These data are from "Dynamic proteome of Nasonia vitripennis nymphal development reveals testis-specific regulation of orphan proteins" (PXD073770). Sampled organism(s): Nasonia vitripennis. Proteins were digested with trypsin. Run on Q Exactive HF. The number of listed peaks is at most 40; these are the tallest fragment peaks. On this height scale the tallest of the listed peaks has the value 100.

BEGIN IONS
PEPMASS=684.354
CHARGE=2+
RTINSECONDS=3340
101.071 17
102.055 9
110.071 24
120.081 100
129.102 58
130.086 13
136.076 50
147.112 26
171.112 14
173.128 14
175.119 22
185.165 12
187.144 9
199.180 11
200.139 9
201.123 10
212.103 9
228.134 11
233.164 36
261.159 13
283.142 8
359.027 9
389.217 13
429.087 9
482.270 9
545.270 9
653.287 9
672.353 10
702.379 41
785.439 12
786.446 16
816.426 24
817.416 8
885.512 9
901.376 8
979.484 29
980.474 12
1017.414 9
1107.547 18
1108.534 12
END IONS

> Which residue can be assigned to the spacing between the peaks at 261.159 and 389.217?
The residue mass of glutamine (Q) is 128.059, which matches the gap of 128.058.

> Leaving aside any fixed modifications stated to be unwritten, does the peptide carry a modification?
No modification to report.

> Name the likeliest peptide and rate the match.
FIQYNPTSLER, probability 99%

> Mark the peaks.
175.119 is y1 | 702.379 is y6 | 816.426 is y7 | 979.484 is y8 | 1107.547 is y9 | 261.159 is b2 | 389.217 is b3 | 545.270 is y9-H2O^2 | 233.164 is a2 | 173.128 is internal SL-CO | 201.123 is internal SL | 212.103 is internal NP | 101.071 is immonium Q | 102.055 is immonium E | 120.081 is immonium F | 136.076 is immonium Y

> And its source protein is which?
RNA polymerase II-associated factor 1 homolog (A0A7M7T7I8), residues 54 to 64 (shared; other genes: 1).

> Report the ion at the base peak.
At m/z 120.081: immonium F, corresponding to the immonium ion of phenylalanine.

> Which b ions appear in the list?
b2 and b3.